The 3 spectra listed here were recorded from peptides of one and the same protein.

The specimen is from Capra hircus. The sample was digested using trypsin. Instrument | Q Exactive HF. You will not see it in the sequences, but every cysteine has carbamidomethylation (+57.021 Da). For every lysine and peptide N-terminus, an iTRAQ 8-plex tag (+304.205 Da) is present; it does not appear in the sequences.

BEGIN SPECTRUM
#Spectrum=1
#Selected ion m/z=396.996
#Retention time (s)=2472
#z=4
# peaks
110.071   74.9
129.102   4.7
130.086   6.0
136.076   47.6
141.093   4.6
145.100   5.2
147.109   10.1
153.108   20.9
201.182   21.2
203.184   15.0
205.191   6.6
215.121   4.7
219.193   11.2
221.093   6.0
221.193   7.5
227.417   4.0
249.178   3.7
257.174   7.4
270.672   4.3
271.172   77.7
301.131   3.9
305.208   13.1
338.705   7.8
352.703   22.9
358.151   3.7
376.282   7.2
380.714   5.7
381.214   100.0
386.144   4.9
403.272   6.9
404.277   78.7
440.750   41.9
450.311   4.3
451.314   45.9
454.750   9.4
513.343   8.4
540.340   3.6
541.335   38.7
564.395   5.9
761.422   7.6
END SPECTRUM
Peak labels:
381.214: b(4)^2
404.277: b(1)
271.172: b(2)^2
110.071: H immonium
136.076: Y immonium
451.314: y(1)
541.335: b(2)
352.703: b(3)^2
305.208: whole tag
454.750: b(5)^2
513.343: a(2)
761.422: b(4)
376.282: a(1)
221.093: internal-YG
564.395: y(2)
358.151: internal-HYG
Candidate peptides:
1. VHYGFILK	99%

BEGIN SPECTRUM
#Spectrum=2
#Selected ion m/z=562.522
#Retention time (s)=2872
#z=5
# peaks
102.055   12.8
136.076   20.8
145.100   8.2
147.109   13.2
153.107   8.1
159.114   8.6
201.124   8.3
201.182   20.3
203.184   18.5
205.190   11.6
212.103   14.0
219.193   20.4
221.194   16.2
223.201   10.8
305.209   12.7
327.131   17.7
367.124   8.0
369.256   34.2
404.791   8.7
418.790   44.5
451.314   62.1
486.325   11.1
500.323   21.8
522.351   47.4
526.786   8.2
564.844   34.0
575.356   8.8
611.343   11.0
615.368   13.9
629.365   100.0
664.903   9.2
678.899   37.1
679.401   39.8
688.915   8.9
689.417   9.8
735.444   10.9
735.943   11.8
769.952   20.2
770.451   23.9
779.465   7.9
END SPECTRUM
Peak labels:
629.365: b(5)^2
451.314: y(1)
522.351: y(2)
418.790: b(2)^2
679.401: b(6)^2 iso1
678.899: b(6)^2
369.256: b(1)^2
564.844: b(4)^2
770.451: b(8)-17^2
500.323: b(3)^2
136.076: Y immonium
769.952: b(8)-18^2
327.131: internal-PND
212.103: internal-PN
102.055: E immonium
305.209: whole tag
735.943: b(7)^2 iso1
735.444: b(7)^2
201.124: internal-LS
526.786: y(7)^2
Candidate peptides:
1. KVYEEVLSVTPNDGFAK	99%

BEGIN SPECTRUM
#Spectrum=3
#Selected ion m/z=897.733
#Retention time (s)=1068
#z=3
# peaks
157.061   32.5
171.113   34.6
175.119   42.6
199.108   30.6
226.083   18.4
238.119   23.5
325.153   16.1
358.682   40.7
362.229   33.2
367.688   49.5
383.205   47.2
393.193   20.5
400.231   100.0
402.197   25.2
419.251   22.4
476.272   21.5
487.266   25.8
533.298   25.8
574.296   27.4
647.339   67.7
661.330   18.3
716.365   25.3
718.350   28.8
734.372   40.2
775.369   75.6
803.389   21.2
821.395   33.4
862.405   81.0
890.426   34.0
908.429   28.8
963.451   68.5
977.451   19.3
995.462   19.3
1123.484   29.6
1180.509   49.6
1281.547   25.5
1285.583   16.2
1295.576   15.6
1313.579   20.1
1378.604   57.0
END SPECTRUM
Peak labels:
400.231: y(4)
862.405: y(10)
775.369: y(9)
963.451: y(11)
647.339: b(5)
1378.604: y(15)
1180.509: y(13)
383.205: y(4)-17
175.119: y(1)
734.372: b(6)
171.113: internal-PT-28
890.426: b(8)-18
821.395: b(7)
362.229: b(1)
199.108: internal-PT
1123.484: y(12)
908.429: b(8)
718.350: y(8)
574.296: y(6)
487.266: y(5)
533.298: b(4)
1281.547: y(14)
716.365: b(6)-18
419.251: b(2)
476.272: b(3)
803.389: b(7)-18
1313.579: b(13)
995.462: b(9)
977.451: b(9)-18
661.330: y(7)
1285.583: a(13)
1295.576: b(13)-18
Candidate peptides:
1. GGGGNSSSSSSGSPTGCTSGGSSSPGAR	99%

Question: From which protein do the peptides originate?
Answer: Aspartyl/asparaginyl beta-hydroxylase (ASPH, A0A452GAT4).

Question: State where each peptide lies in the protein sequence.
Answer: GGGGNSSSSSSGSPTGCTSGGSSSPGAR (9-36), KVYEEVLSVTPNDGFAK (469-485), VHYGFILK (486-493).

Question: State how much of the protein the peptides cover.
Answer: 53 of 752 amino acid residues (7%).